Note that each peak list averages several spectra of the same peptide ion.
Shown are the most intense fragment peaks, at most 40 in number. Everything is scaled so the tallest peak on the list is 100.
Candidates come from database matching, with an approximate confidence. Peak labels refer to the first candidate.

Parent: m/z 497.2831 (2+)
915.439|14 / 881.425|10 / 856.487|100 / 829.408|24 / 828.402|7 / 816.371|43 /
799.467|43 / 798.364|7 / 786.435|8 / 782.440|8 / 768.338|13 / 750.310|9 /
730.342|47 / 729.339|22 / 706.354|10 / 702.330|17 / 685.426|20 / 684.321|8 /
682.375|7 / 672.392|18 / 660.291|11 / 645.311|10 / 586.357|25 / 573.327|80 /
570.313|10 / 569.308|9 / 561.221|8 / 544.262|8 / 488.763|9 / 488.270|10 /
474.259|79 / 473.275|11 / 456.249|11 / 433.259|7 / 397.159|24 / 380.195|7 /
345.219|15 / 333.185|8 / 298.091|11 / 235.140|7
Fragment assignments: 856.487 (y8), 799.467 (y7), 586.357 (y5), 685.426 (y6), 456.249 (y4-NH3), 473.275 (y4), 488.270 (parent-H2O++), 706.354 (b7), 488.763 (parent-NH3++), 782.440 (y7-NH3)
Rank 1: HGNVINAIR
Confidence: high, 99%
Modifications: none
Chemical formula: C42H72N16O12
Explained intensity: 31%
Bond coverage: 6 of 8

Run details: The sample was taken from Zea mays. Fragmentation was carried out by CID.